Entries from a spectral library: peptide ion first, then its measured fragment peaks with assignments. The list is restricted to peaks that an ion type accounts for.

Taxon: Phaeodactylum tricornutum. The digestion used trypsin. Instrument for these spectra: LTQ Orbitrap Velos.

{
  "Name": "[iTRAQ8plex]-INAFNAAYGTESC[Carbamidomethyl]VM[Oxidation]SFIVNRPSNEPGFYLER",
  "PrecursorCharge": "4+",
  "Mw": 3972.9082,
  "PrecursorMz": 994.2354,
  "peakList": [[136.076, 48, "imm(Y)"], [418.296, 11, "b1"], [532.337, 10, "b2"], [603.377, 22, "b3"], [750.443, 21, "b4"], [789.884, 10, "y13++"], [839.420, 15, "y14++"], [864.489, 22, "b5"], [895.961, 21, "y15++"], [935.525, 29, "b6"], [969.495, 18, "y16++"], [1006.559, 100, "b7"], [1013.010, 40, "y17++"], [1054.534, 7, "y18-CH4SO++"], [1055.038, 17, "y18-CH4SO++ isotope"], [1086.528, 49, "y18++"], [1136.061, 21, "y19++"], [1169.624, 29, "b8"], [1216.074, 26, "y20++"], [1226.648, 12, "b9"], [1259.594, 52, "y21++"], [1292.117, 8, "y22-CH4SO++"], [1324.108, 22, "y22++"], [1371.144, 8, "y24-CH4SO++"], [1374.641, 16, "y23++"], [1394.150, 7, "y24-H2O++"], [1394.647, 22, "y24-NH3++"], [1403.147, 52, "y24++"], [1476.167, 15, "y25-NH3++"], [1484.683, 30, "y25++"], [1511.681, 9, "y26-NH3++"], [1520.208, 9, "y26++"]]
}
Reliability: secure, 99%

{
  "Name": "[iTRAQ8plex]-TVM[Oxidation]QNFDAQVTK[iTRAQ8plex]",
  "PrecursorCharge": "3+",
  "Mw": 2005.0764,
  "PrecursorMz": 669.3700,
  "peakList": [[101.071, 13, "imm(Q)"], [187.071, 4, "internal DA"], [200.104, 9, "internal AQ"], [263.103, 6, "internal FD"], [276.101, 5, "internal M[Oxidation]Q"], [276.685, 5, "y2++"], [305.210, 12, "cleaved tag"], [315.130, 5, "internal DAQ"], [377.145, 5, "internal NFD"], [381.243, 7, "y4-H2O++"], [390.144, 3, "internal M[Oxidation]QN"], [406.258, 19, "b1"], [451.316, 36, "y1"], [477.328, 4, "a2"], [487.318, 6, "b2-H2O"], [505.204, 4, "internal QNFD"], [505.325, 34, "b2"], [534.350, 3, "y2-H2O"], [552.363, 100, "y2"], [588.362, 4, "b3-CH4SO"], [651.431, 43, "y3"], [652.362, 31, "b3"], [716.417, 3, "b4-CH4SO"], [762.466, 9, "y4-NH3"], [779.492, 13, "y4"], [780.413, 19, "b4"], [830.459, 4, "b5-CH4SO"], [850.528, 13, "y5"], [894.462, 26, "b5"], [948.523, 4, "y6-NH3"], [965.552, 12, "y6"], [1041.529, 8, "b6"], [1092.561, 5, "b7-CH4SO"], [1156.559, 12, "b7"], [1227.597, 13, "b8"], [1355.657, 7, "b9"]]
}
Reliability: secure, 99%

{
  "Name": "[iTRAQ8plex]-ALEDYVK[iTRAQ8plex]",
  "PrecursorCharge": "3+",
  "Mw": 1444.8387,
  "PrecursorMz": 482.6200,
  "peakList": [[102.055, 8, "imm(E)"], [136.076, 90, "imm(Y)"], [227.066, 4, "internal ED-H2O"], [243.134, 3, "internal LE"], [245.076, 5, "internal ED"], [251.102, 8, "internal DY-CO"], [275.695, 5, "y2++"], [279.096, 2, "internal DY"], [305.208, 6, "cleaved tag"], [348.252, 3, "a1"], [358.160, 5, "internal LED"], [376.246, 43, "b1"], [451.314, 100, "y1"], [461.338, 4, "a2"], [489.330, 27, "b2"], [550.383, 35, "y2"], [590.380, 1, "a3"], [618.372, 16, "b3"], [713.448, 5, "y3"], [715.386, 3, "b4-H2O"], [733.400, 95, "b4"], [828.472, 3, "y4"], [868.468, 9, "a5"], [878.444, 1, "b5-H2O"], [896.463, 22, "b5"]]
}
Reliability: secure, 99%